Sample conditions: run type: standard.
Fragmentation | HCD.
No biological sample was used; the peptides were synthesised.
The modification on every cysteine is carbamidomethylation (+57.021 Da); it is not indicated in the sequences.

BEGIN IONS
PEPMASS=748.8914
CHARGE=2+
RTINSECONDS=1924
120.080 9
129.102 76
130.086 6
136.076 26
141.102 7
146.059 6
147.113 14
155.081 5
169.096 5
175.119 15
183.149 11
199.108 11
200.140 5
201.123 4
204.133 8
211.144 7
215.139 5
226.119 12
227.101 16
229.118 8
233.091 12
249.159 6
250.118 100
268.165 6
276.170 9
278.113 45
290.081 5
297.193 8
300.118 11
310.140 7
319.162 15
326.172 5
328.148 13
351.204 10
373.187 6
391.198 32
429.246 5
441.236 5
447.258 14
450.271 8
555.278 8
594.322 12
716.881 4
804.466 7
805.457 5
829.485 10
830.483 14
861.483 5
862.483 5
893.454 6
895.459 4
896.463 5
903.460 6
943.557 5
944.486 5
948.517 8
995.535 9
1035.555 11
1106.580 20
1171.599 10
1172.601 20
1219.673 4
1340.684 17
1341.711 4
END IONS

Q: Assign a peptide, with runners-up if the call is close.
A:
- NYIASSGPLFKDGK (99%)

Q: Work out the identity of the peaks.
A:
120.080 → immonium F
129.102 → y1-H2O
130.086 → y1-NH3
136.076 → immonium Y
147.113 → y1
155.081 → int GP
183.149 → int PL-CO
204.133 → y2
211.144 → int PL
250.118 → a2
268.165 → int GPL
276.170 → int FK
278.113 → b2
319.162 → y3
373.187 → b3-H2O
391.198 → b3
429.246 → y4-H2O
447.258 → y4
594.322 → y5
804.466 → y7
861.483 → y8
903.460 → b9
948.517 → y9
1035.555 → y10
1106.580 → y11
1219.673 → y12

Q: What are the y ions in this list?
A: y1, y2, y3, y4, y5, y7, y8, y9, y10, y11 and y12.

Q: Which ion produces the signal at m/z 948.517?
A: The identity of the m/z 948.517 peak is y9: the last 9 residues (SGPLFKDGK), charge 1+.

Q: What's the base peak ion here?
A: Peak at m/z 250.118, assigned a2: the first 2 residues (NY), charge 1+, minus CO.